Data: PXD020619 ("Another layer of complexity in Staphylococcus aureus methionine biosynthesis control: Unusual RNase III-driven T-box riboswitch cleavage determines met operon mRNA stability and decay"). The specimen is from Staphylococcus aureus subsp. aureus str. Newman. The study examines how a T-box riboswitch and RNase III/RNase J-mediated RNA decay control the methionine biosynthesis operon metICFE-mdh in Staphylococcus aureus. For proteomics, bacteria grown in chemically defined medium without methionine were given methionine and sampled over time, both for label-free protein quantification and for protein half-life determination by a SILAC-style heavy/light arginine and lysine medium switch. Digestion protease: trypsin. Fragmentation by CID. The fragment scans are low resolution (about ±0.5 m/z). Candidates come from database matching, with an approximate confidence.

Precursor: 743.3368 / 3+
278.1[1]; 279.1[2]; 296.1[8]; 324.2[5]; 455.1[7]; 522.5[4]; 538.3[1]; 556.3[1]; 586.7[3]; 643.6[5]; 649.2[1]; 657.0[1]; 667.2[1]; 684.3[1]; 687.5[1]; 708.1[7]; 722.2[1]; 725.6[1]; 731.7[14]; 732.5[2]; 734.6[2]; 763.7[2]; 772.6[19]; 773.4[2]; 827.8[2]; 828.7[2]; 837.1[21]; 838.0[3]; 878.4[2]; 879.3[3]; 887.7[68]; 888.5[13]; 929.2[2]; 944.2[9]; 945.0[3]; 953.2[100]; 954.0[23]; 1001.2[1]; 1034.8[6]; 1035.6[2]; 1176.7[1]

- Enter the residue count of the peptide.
  It has 18 residues.

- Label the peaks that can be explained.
  522.5 -> y9^2, 586.7 -> y10^2 +E, 643.6 -> y11^2 +L, 708.1 -> y12^2 +E, 772.6 -> y13^2 +E, 837.1 -> y14^2 +E, 887.7 -> y15^2 +T, 953.2 -> y16^2 +M, 1034.8 -> y17^2 +Y, 324.2 -> b2 +C[Carbamidomethyl]Y, 455.1 -> b3 +M, 878.4 -> y15-H2O^2, 944.2 -> y16-H2O^2, 296.1 -> a2

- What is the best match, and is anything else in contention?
  C[Carbamidomethyl]YMTEEELEAEREAQIAR (almost certain, 99%)

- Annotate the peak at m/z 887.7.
  The m/z 887.7 peak is y15^2, meaning the last 15 residues (TEEELEAEREAQIAR), charge 2+.